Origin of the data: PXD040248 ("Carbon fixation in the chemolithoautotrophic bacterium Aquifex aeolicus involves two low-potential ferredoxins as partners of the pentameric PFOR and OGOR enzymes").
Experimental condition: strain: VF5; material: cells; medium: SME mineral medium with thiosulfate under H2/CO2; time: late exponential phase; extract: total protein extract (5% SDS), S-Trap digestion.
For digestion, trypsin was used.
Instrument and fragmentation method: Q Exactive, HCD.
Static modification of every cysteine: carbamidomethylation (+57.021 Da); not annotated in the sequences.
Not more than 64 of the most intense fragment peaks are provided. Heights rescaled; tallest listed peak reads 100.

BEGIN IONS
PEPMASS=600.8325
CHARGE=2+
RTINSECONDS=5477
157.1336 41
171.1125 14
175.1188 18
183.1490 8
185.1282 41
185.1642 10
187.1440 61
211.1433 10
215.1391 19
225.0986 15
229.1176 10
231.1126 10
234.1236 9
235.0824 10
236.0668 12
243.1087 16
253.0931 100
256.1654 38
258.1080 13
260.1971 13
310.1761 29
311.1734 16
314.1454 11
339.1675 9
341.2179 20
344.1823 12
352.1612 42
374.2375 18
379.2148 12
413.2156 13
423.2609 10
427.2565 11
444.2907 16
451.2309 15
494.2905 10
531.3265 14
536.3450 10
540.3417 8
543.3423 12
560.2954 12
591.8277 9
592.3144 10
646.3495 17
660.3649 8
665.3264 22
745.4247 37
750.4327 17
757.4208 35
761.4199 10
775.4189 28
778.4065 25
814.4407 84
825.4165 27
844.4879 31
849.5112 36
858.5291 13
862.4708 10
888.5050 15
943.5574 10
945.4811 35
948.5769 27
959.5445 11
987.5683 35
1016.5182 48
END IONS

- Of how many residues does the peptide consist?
  A total of 10 residues.

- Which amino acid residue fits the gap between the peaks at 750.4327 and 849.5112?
  A difference of 99.0785 is observed; it matches valine (V), residue mass 99.0684.

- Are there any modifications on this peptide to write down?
  None to report.

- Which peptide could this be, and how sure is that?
  DHVVVDIIYK
Confidence: 0.99
Next best: none close

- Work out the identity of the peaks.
  * 225.0986 = a2
* 235.0824 = b2-H2O
* 253.0931 = b2
* 310.1761 = y2
* 352.1612 = b3
* 423.2609 = y3
* 427.2565 = internal-VVDI
* 451.2309 = b4
* 536.3450 = y4
* 591.8277 = prec-H2O++
* 665.3264 = b6
* 750.4327 = y6
* 778.4065 = b7
* 849.5112 = y7
* 948.5769 = y8

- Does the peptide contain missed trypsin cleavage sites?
  Missed sites: 0.

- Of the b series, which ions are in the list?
  b2, b3, b4, b6 and b7.

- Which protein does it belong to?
  Shikimate dehydrogenase (NADP(+)) (aroE, O67049), residues 208 to 217.

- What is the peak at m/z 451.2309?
  The peak at m/z 451.2309 is the ion b4, which here means the first 4 residues (DHVV), charge 1+.